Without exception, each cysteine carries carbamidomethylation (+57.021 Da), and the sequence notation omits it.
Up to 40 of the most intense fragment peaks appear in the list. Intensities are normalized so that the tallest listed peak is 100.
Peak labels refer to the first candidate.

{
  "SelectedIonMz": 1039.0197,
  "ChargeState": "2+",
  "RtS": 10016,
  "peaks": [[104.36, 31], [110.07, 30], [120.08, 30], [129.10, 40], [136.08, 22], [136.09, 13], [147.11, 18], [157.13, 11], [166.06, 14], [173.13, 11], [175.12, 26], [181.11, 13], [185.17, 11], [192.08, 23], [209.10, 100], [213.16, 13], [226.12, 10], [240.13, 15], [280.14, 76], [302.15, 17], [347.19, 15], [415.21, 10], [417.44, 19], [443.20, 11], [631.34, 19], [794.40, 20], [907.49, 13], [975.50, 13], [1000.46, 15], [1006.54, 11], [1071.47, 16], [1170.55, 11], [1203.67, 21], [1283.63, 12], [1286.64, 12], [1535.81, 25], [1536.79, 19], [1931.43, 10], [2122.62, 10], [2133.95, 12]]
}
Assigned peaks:
y1 +K	147.11
y3 +AE	347.19
y6 +GNL	631.34
y7 +Y	794.40
y8 +L	907.49
y9 +V	1006.54
b2 +AH	209.10
b3 +A	280.14
b4 +Y	443.20
b11	1071.47
b12 +V	1170.55
b13 +L	1283.63
y1-H2O	129.10
a2	181.11
a4	415.21
int(VL-CO)	185.17
int(VL)	213.16
H immonium	110.07
Y immonium	136.08
Hits: {"AHAYSQDGGLAVLYGNLAEK": "99%"}
Modifications: none
Chemical formula: C92H141N25O30
Error: -1.3 ppm
Share of listed intensity explained: 56%
From protein: Dihydroxy-acid dehydratase 1 (ilvD1, Q7WQA2)
Residues: 416-435
Organism: Bordetella bronchiseptica
Measured neutral mass: 2076.025 Da
Order not shown by the fragments: A1-H2, S5-A11, G15-L17, A18-E19

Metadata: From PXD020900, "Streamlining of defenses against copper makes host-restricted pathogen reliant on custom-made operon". Organism(s): Bordetella bronchiseptica. Digested with trypsin. Analysis was carried out on Q Exactive.